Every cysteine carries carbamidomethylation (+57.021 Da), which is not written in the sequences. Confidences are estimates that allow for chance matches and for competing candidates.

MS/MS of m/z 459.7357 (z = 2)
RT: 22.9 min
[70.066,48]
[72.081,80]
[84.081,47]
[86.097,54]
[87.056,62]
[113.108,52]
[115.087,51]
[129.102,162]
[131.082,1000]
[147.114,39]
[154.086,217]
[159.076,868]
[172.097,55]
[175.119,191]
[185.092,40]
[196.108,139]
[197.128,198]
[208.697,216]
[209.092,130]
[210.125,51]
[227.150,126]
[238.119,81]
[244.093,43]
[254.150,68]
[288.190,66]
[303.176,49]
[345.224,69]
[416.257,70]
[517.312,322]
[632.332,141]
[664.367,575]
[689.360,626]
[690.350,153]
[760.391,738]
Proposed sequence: SAAGDTLQR
Estimated probability: 99%
Mods: none | Calculated mass: 917.4567 Da | Precursor error: +0.2 ppm | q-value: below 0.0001 | From protein: histidine kinase (RAM_12665, A0A9R0U7W1) | Residues whose order the peaks leave open: S1-A2
Identified fragments: [(175.119, "y1"), (303.176, "y2"), (416.257, "y3"), (517.312, "y4"), (632.332, "y5"), (689.360, "y6"), (760.391, "y7"), (159.076, "b2"), (131.082, "a2"), (244.093, "internal AGD"), (86.097, "immonium L/I")]

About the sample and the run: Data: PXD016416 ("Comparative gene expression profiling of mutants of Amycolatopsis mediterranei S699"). Source species: Amycolatopsis mediterranei S699. Recorded for this sample: material: cells. Digestion was done with trypsin. MS used: Q Exactive.